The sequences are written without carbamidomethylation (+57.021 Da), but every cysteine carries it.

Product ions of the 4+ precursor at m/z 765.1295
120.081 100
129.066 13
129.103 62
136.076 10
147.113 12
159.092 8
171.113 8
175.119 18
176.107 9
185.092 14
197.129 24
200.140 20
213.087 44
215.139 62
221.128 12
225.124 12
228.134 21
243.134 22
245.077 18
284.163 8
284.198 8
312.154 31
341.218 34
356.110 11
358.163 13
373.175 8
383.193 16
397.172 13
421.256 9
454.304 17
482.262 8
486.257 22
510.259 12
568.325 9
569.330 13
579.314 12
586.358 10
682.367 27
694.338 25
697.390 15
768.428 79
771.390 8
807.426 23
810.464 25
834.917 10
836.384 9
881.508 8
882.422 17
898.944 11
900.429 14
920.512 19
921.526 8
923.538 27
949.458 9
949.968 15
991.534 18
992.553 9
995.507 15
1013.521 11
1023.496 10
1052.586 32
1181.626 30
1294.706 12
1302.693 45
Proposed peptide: EIGDIKDEIFTEEDELEEIKNFFVR
Confidence: 99%
Close rivals: n/a
Explained intensity: 43% | Measured neutral mass: 3056.489 Da | Order taken from the database: E1-I2, G3-D7, E12-E15, F23-V24
Interpreted peaks:
175.119: y1+
421.256: y3+
568.325: y4+
682.367: y5+
810.464: y6+
923.538: y7+
1052.586: y8+
1181.626: y9+
1294.706: y10+
898.944: y14++
949.458: y15++
243.134: b2+
771.390: b7+
900.429: b8+
1013.521: b9+
225.124: b2-H2O+
397.172: b4-H2O+
510.259: b5-H2O+
882.422: b8-H2O+
995.507: b9-H2O+
215.139: a2+
358.163: DEI internal
373.175: KDE internal
486.257: IKDE internal
120.081: immonium F
949.968: y15++ M+1

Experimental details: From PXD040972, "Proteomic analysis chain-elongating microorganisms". Experimental condition: organism: Clostridium kluyveri-dominated enrichment culture; material: cell pellet; medium: mineral medium. Protein cleavage by trypsin. Spectra were acquired by HCD fragmentation; the instrument was Q Exactive.